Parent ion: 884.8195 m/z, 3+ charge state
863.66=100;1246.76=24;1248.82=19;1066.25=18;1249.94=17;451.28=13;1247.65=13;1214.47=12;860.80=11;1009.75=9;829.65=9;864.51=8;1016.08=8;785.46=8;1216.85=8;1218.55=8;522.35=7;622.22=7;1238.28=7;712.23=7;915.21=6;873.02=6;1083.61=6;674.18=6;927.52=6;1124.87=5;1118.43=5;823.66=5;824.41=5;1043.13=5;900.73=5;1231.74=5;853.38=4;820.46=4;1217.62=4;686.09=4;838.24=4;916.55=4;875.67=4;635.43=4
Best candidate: [TMTpro]-TTDMAPSK[TMTpro]ETEM[Oxidation]ALAK[TMTpro] [90%]
Mods: a TMTpro tag on the N-terminus, a TMTpro tag on K8, oxidation on M12 and a TMTpro tag on K16
Molecular formula: C95[13C]21H197N21[15N]6O37S2
Calculated mass: 2651.4332 Da
Matched intensity: 23%
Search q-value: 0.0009
Organism: Homo sapiens
Fragment ions:
863.66=100 [?];1246.76=24 [?];1248.82=19 [?];1066.25=18 [b14²⁺];1249.94=17 [?];451.28=13 [y1];1247.65=13 [?];1214.47=12 [?];860.80=11 [?];1009.75=9 [b13²⁺];829.65=9 [?];864.51=8 [?];1016.08=8 [y13²⁺];785.46=8 [b9²⁺];1216.85=8 [?];1218.55=8 [?];522.35=7 [y2];622.22=7 [b3];1238.28=7 [?];712.23=7 [?];915.21=6 [y11²⁺];873.02=6 [?];1083.61=6 [y7];674.18=6 [?];927.52=6 [?];1124.87=5 [?];1118.43=5 [?];823.66=5 [?];824.41=5 [?];1043.13=5 [?];900.73=5 [b11²⁺];1231.74=5 [?];853.38=4 [y5];820.46=4 [?];1217.62=4 [?];686.09=4 [?];838.24=4 [?];916.55=4 [?];875.67=4 [?];635.43=4 [y3]

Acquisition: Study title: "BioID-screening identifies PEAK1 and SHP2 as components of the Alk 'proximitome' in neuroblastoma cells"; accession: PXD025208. The sample was obtained from Homo sapiens. The sample: strain: neuroblastoma cell line expressing inducible ALK-BirA*; material: cells; extract: streptavidin pull-down of biotinylated proteins. Proteolysis was carried out with trypsin. The instrument in this experiment was Orbitrap Fusion Lumos; ions were fragmented by CID. Fragment tolerance: 0.5 m/z.